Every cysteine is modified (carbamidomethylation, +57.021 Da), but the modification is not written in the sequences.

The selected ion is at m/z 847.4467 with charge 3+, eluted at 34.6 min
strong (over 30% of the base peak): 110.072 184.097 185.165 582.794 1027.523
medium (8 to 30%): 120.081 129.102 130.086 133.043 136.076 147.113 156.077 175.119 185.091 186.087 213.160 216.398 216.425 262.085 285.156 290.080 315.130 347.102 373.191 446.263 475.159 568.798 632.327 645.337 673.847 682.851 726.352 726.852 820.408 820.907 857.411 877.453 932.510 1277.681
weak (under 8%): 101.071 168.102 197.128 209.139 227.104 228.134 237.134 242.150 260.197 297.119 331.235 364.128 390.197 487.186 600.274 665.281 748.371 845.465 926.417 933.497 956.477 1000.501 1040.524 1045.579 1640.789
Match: RDYPLPDVAHVTMLSASQK[Succinyl]ALK (confident, 99%)
PTMs: succinylation on K19 | Elemental formula: C112H182N30O35S | Calculated mass: 2539.3105 Da | Precursor mass error: +3.1 ppm | Explained intensity: 42% | Cleavages seen: 13 of 21 | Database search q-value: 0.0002 | Observed mass: 2539.318 Da | Order not fixed by the main ion series: R1-L5, P6-D7, A16-K19
Explained peaks: 101.071: Imm-Q; 110.072: Imm-H; 129.102: y1-H2O; 130.086: y1-NH3; 136.076: Imm-Y; 147.113: y1; 260.197: y2; 331.235: y3; 582.794: b10++; 632.327: b11++; 645.337: b5; 673.847: b12-H2O++; 682.851: b12++; 748.371: b13++; 845.465: y7; 857.411: b7; 932.510: y8; 956.477: b8; 1027.523: b9; 1045.579: y9; 1277.681: y11

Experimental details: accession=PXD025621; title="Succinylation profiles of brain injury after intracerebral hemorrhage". The sample material stems from Mus musculus. The study asks how lysine succinylation of brain proteins changes after intracerebral hemorrhage in mice. Hemorrhage was induced by collagenase injection into the left striatum, with saline-injected sham controls. Brain tissue was taken 3 days later for label-free quantitative succinylproteomics, with three biological replicates per group. Enzyme: trypsin. Acquisition: HCD on Q Exactive HF.